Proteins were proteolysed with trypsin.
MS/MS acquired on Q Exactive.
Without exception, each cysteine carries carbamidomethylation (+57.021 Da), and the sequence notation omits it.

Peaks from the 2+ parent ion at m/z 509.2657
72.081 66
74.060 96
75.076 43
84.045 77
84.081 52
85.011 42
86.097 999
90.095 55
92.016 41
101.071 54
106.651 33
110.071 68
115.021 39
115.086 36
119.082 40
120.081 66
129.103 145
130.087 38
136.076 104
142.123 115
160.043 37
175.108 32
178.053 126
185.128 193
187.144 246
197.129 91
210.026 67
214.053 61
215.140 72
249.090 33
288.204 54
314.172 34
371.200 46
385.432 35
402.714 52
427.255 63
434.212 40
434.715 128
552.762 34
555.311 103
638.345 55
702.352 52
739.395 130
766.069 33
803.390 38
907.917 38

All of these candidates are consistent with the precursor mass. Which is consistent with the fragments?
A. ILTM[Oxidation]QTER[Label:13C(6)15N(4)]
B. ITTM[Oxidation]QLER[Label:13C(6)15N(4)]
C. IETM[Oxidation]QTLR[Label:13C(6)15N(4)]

Candidate B. The b and y ion matches total 2 for A, 7 for B and 1 for C.

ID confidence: very strong
Fragment ions:
- 74.060: Imm-T
- 84.045: Imm-E-H2O
- 86.097: Imm-L/I
- 101.071: Imm-Q
- 185.128: y1+
- 187.144: a2+
- 197.129: b2-H2O+
- 215.140: b2+
- 249.090: int(TM[Oxidation])
- 314.172: y2+
- 427.255: y3+
- 555.311: y4+
- 702.352: y5+
- 739.395: y6-CH4SO+
- 803.390: y6+